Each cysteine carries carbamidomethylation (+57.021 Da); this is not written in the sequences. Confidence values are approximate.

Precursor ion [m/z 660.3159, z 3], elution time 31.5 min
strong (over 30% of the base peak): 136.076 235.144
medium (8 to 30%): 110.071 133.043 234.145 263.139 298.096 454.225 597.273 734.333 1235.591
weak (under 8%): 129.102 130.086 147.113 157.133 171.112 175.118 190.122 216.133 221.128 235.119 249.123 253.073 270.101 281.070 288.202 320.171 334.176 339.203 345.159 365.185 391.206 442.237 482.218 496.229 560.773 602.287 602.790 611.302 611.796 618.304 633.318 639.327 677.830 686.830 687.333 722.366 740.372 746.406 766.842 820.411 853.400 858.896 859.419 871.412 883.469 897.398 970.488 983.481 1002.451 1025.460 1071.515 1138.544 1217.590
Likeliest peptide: YVAICHPLQYHTMMSK (confident)
Mods: only the fixed ones; Theoretical neutral mass: 1977.9263 Da; Error: -0.2 ppm; Matched intensity: 78%; Bond coverage: 14 of 15; Neutral mass: 1977.926 Da; Order taken from the database: Y1-V2
Marked peaks: 147.113 is y1 +K, 234.145 is y2 +S, 365.185 is y3 +M, 496.229 is y4 +M, 597.273 is y5 +T, 734.333 is y6 +H, 897.398 is y7 +Y, 1025.460 is y8 +Q, 1138.544 is y9 +L, 1235.591 is y10 +P, 618.304 is y10^2, 686.830 is y11^2 +H, 766.842 is y12^2 +C, 263.139 is b2 +YV, 334.176 is b3 +A, 129.102 is y1-18, 130.086 is y1-17, 216.133 is y2-18, 560.773 is y9-18^2, 1217.590 is y10-18, 677.830 is y11-18^2, 235.144 is a2, 171.112 is int VA, 235.119 is int HP, 270.101 is int CH-28, 298.096 is int CH, 339.203 is int PLQ, 345.159 is int AIC, 482.218 is int AICH, 639.327 is int PLQYH, 740.372 is int PLQYHT, 110.071 is immonium H, 133.043 is immonium C(cam), 136.076 is immonium Y, 687.333 is y11^2 iso1

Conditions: The sample: run type: standard. The peptide ions were fragmented by HCD. Sample: chemically synthesised peptides.